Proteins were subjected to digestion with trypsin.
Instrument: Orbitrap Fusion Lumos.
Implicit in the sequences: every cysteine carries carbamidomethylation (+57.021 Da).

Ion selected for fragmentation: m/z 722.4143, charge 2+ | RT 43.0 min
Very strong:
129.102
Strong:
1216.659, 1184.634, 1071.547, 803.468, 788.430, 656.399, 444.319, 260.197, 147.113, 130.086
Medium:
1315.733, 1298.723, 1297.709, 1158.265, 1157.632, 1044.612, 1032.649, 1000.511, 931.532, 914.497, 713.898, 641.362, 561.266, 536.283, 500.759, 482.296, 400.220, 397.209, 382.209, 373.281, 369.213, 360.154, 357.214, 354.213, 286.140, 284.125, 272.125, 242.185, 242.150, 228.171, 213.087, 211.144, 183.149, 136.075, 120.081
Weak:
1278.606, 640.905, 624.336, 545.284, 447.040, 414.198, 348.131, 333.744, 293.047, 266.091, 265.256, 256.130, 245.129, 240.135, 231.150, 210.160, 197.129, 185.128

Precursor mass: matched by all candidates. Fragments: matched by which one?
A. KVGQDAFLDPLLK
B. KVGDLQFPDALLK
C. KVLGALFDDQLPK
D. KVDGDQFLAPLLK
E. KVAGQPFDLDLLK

The peptide is KVGDLQFPDALLK (B).

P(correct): 0.99
Peak labels: y1-H2O 129.102, y11 1216.659, y6 656.399, b11 1184.634, y2 260.197, b10 1071.547, y7 803.468, y1 147.113, b7 788.430, y1-NH3 130.086, y4 444.319, b9 1000.511, y9 1044.612, int(PDA) 284.125, y12 1315.733, int(PDAL) 397.209, int(PD) 213.087, b4 400.220, int(LQ) 242.150, b6 641.362, y3 373.281, immonium F 120.081, p-NH3++ 713.898, y8-NH3 914.497, b2 228.171, b10++ 536.283, y8 931.532, b4-H2O 382.209, b12 iso1 1298.723, int(GDL) 286.140, y2-H2O 242.185, int(FPD) 360.154, b2-NH3 211.144, b12 1297.709, b9++ 500.759, int(VGD) 272.125, int(GDLQ) 414.198, b6-NH3 624.336, int(AL) 185.128, int(FP) 245.129, b2-H2O 210.160